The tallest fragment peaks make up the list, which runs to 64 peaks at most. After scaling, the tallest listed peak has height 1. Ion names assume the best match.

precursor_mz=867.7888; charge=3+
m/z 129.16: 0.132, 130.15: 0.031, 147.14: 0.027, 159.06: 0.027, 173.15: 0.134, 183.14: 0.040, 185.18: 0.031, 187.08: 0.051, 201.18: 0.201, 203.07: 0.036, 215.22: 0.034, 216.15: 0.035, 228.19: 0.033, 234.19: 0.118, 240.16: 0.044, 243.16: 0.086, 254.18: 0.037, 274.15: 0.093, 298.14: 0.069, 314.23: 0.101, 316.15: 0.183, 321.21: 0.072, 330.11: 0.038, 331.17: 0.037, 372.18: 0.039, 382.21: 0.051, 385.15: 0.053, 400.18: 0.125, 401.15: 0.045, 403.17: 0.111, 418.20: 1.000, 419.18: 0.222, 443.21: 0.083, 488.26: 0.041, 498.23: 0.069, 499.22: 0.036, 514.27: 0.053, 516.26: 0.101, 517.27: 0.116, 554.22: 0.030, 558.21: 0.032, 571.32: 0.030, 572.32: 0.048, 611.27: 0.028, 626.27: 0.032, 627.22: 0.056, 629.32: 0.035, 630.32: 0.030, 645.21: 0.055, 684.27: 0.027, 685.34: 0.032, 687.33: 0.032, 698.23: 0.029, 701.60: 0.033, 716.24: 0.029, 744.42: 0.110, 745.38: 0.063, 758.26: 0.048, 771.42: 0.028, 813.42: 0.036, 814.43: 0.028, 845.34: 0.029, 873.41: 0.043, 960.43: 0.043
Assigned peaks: 129.16 [y(1)-H2O]; 147.14 [y(1)]; 173.15 [a(2)]; 183.14 [b(2)-H2O]; 201.18 [b(2)]; 216.15 [y(2)-H2O]; 234.19 [y(2)]; 298.14 [b(3)-H2O]; 316.15 [b(3)]; 321.21 [y(3)]; 400.18 [y(4)-H2O]; 401.15 [y(4)-H2O+i]; 418.20 [y(4)]; 419.18 [y(4)+i]; 498.23 [b(5)-H2O]; 516.26 [b(5)]; 517.27 [y(5)]; 611.27 [b(6)-H2O]; 629.32 [b(6)]; 687.33 [y(7)]; 701.60 [y(14)²⁺]; 744.42 [y(8)]; 745.38 [y(8)+i]; 873.41 [y(9)]; 960.43 [y(10)]
Top candidate: ISDAELEAELEKLSLSEGGLVPSSK (confidence 0.99)
PTMs: none; Molecular formula: C112H189N27O43; Monoisotopic mass: 2600.3433 Da; Mass error: +0.5 ppm; Explained intensity: 64%; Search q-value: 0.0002; Observed mass: 2600.345 Da; Residues whose order the peaks leave open: I1-S2, A4-E5, E7-E11, K12-L15, G19-L20

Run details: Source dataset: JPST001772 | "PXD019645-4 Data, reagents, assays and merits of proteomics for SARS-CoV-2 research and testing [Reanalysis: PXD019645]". The peptides come from proteins digested with trypsin. Data acquired on Orbitrap Fusion Lumos. Fragments were measured at unit resolution, so match them within 0.5 m/z.